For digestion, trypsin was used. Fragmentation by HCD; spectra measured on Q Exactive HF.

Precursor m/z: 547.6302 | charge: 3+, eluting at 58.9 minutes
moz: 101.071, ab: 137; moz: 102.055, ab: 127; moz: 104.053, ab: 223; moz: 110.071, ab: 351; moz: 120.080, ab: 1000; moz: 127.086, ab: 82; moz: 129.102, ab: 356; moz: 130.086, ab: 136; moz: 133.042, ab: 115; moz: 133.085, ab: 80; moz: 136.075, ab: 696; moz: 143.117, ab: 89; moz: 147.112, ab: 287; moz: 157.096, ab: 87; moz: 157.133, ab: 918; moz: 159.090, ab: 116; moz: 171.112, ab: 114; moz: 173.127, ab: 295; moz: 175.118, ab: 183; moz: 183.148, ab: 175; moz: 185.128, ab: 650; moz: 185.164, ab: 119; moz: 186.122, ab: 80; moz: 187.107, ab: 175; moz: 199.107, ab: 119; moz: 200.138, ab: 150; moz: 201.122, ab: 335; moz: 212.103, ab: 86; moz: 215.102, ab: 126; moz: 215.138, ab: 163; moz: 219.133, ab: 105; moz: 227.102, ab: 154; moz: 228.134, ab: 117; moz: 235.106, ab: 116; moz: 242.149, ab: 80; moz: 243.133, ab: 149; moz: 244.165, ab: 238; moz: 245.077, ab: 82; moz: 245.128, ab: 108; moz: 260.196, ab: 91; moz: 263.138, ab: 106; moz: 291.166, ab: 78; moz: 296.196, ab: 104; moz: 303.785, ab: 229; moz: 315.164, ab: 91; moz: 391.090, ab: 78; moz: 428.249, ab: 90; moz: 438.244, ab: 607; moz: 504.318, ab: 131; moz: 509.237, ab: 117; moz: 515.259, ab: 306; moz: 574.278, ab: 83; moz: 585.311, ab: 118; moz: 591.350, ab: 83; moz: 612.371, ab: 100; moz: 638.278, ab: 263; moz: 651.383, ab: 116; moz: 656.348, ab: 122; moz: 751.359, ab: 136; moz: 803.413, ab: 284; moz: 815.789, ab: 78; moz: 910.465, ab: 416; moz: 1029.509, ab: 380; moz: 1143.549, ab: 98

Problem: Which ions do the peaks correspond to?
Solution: 147.112 y1, 438.244 y4, 585.311 y5, 656.348 y6, 803.413 y7, 1029.509 y9, 515.259 y9^2+, 1143.549 y10, 185.128 b2, 612.371 b6, 129.102 y1-H2O, 130.086 y1-NH3, 157.133 a2, 173.127 IS-CO internal, 199.107 PE-CO internal, 200.138 LN-CO internal, 201.122 IS internal, 212.103 NP internal, 227.102 PE internal, 228.134 LN internal, 245.128 FP internal, 315.164 SLN internal, 428.249 ISLN internal, 102.055 imm E, 110.071 imm H, 120.080 imm F

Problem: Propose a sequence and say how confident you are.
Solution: IAISLNPEFAFPGHK, very strong, 99%

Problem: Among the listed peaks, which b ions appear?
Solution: b2 and b6.

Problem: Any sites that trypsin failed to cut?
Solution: None were missed.

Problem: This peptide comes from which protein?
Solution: Protein unc-45 homolog B (LOC116306886, A0A6P8J088, Actinia tenebrosa), residues 715 to 729.